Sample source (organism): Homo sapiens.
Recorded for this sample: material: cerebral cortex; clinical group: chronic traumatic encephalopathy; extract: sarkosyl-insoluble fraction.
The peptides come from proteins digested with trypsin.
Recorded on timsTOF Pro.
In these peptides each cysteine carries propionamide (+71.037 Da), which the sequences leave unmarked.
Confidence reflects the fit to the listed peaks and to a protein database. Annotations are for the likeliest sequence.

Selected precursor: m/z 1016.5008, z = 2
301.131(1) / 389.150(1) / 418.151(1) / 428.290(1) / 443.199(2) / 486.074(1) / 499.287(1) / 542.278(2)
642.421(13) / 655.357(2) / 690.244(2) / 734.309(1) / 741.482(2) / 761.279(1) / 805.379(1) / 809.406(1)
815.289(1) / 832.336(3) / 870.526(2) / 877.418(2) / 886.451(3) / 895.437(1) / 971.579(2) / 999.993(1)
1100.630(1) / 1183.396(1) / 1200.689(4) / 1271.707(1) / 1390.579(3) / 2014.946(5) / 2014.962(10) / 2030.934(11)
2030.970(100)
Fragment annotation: 642.421 -> y6, 741.482 -> y7 +V, 870.526 -> y8 +E, 971.579 -> y9 +T, 1200.689 -> y11 +TQ, 1271.707 -> y12 +A, 690.244 -> b6, 761.279 -> b7 +A, 832.336 -> b8 +A, 1390.579 -> b13, 815.289 -> b8-NH3
Call: CDQGNTAATQTEVPSLVVK
Confidence: 90%
PTMs: only the fixed ones; Error: -3.6 ppm; Backbone bonds with an ion: 7 of 18; Protein match: MORC family CW-type zinc finger protein 3 (MORC3, Q14149); Residues: 632-650; Organism: Homo sapiens; Measured neutral mass: 2030.987 Da